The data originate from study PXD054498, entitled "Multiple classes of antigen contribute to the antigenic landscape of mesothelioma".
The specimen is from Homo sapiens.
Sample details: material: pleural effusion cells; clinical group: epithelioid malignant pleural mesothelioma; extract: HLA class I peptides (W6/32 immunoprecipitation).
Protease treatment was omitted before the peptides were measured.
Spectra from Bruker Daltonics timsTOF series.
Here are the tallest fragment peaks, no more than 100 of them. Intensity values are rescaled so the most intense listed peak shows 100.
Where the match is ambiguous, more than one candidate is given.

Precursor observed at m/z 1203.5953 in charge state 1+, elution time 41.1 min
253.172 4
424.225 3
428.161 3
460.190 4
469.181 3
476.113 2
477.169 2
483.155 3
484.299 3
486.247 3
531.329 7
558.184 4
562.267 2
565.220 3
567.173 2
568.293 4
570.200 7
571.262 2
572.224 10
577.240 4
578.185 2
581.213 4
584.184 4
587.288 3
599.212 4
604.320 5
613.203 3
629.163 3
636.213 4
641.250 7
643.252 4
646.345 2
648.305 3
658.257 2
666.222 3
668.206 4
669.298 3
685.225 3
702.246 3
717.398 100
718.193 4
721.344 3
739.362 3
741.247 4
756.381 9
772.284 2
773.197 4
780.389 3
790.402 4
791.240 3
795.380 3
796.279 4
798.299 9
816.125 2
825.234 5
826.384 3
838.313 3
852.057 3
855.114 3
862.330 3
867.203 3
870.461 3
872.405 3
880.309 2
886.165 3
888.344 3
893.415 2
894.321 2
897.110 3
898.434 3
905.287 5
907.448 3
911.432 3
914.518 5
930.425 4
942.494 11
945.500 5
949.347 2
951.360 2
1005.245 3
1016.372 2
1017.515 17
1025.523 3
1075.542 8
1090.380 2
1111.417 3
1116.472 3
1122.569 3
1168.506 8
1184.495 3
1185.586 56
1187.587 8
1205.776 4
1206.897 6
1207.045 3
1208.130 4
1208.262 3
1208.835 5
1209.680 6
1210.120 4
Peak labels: 587.288 is y5-NH3 | 604.320 is y5 | 717.398 is y6 | 739.362 is b6-NH3 | 756.381 is b6 | 826.384 is b7-NH3 | 942.494 is b8 | 945.500 is y8 | 1185.586 is p-H2O
Peptide: EEIDLRSVGW (almost certain, 98%)
Mods: none | Error: -4.3 ppm | Explained intensity: 36% | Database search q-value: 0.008 | Order not shown by the fragments: I3-D4, S7-V8, G9-W10